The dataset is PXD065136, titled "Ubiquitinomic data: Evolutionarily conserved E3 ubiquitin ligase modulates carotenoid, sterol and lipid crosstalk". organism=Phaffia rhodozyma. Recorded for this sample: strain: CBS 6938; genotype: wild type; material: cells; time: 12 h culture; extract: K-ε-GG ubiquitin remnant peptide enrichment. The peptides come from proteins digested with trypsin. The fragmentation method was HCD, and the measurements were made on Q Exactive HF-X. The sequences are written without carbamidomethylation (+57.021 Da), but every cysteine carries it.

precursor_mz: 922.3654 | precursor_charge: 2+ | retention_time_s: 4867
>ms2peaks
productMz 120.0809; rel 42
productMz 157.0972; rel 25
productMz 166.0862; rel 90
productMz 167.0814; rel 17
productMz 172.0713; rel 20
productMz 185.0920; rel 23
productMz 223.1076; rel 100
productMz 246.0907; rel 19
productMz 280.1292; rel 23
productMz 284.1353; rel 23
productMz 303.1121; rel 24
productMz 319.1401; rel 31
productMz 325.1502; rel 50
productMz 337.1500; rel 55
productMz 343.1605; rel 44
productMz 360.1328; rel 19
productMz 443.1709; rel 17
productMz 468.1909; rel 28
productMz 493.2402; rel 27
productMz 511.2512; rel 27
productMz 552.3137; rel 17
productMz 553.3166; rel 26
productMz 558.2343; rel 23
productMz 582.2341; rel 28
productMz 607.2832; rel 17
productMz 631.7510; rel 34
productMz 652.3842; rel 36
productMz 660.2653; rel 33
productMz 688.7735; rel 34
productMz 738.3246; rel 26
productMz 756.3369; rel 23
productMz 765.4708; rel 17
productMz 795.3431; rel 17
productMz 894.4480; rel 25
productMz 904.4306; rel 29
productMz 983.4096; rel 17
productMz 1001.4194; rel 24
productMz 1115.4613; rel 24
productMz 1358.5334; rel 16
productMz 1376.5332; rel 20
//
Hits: {"TGPSPAGGMGGMGGM[Oxidation]GGMGGGF": 0.99}
Modifications: oxidation on M15
Molecular formula: C73H114N22O26S4
Calculated mass: 1842.7157 Da
Precursor error: +0.3 ppm
Explained intensity: 72%
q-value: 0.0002
Precursor neutral mass: 1842.716 Da
Labelled peaks: imm(F) (120.08); internal PS-CO (157.10); y1 (166.09); internal PS-H2O (167.08); internal GGG (172.07); internal PS (185.09); y2 (223.11); internal GGM (246.09); y3 (280.13); internal GGMG (303.11); y4-H2O (319.14); b4-H2O (325.15); y4 (337.15); b4 (343.16); y5 (468.19); b6-H2O (493.24); b6 (511.25); y7 (582.23); b8-H2O (607.28); b9-H2O (738.32); b9 (756.34); b10-H2O (795.34); b12-H2O (983.41); b12 (1001.42); b14 (1115.46); b17-H2O (1358.53); b17 (1376.53)